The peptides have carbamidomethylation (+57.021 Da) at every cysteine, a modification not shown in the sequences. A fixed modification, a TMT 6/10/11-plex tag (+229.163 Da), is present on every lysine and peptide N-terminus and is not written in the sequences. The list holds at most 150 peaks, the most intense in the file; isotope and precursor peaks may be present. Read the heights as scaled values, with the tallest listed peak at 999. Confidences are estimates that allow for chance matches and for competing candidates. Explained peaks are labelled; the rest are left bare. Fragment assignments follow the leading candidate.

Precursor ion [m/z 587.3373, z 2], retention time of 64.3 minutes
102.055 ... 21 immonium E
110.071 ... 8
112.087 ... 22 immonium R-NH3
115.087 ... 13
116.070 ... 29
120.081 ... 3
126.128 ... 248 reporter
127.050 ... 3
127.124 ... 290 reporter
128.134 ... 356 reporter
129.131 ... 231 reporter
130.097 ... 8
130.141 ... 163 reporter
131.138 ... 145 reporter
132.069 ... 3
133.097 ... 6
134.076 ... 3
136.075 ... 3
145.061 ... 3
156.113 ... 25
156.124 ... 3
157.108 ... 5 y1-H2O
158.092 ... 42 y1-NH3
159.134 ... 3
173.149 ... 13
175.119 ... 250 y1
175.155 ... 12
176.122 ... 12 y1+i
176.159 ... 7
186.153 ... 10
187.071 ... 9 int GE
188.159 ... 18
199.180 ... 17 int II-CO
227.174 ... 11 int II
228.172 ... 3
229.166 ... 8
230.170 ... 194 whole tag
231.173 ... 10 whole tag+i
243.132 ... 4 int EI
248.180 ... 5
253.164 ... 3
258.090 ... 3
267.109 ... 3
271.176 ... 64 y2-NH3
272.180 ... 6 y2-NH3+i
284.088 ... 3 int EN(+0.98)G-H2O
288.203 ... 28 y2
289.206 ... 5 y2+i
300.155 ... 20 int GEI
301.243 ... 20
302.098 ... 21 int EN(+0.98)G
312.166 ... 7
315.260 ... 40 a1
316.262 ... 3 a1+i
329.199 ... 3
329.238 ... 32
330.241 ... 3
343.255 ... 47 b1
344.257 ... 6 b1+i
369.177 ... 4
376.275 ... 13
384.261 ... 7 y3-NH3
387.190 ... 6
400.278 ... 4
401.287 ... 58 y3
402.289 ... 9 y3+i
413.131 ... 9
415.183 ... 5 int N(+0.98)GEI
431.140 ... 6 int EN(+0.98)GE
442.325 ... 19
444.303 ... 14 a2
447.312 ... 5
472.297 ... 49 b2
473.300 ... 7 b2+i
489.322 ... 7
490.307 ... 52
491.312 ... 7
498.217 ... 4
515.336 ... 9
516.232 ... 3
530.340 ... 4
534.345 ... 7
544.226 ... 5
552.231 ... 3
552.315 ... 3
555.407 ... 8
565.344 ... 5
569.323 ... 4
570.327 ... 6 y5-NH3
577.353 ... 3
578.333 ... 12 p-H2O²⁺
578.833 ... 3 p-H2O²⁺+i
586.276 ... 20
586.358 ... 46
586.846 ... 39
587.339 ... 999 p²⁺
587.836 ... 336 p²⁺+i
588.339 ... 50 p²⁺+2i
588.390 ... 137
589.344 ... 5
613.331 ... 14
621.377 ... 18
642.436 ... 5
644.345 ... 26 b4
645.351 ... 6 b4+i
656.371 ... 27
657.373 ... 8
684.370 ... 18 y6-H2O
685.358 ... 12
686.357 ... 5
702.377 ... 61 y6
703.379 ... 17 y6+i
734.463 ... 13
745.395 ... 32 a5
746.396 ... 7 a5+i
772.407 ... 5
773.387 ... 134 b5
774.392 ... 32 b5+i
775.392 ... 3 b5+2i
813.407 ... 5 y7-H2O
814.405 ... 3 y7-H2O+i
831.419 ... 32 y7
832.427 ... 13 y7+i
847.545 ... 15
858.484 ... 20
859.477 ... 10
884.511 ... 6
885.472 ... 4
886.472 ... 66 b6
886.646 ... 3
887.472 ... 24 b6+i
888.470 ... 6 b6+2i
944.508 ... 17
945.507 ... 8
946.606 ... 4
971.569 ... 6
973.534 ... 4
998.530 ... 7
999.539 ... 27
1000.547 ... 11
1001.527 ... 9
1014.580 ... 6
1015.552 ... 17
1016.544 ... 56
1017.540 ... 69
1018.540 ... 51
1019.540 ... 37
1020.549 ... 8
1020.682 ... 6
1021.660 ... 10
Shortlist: {"LEN(+0.98)GEIIR": "90%"}
Elemental formula: C48[13C]4H89N12[15N]O17; Explained intensity: 78%; Precursor neutral mass: 1172.660 Da; Residues the ladder does not order: N3-G4

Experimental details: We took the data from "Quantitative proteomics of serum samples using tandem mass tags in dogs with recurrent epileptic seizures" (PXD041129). Species: Canis lupus. Recorded for this sample: material: serum. Protease for the digest: trypsin. Instrument | Q Exactive.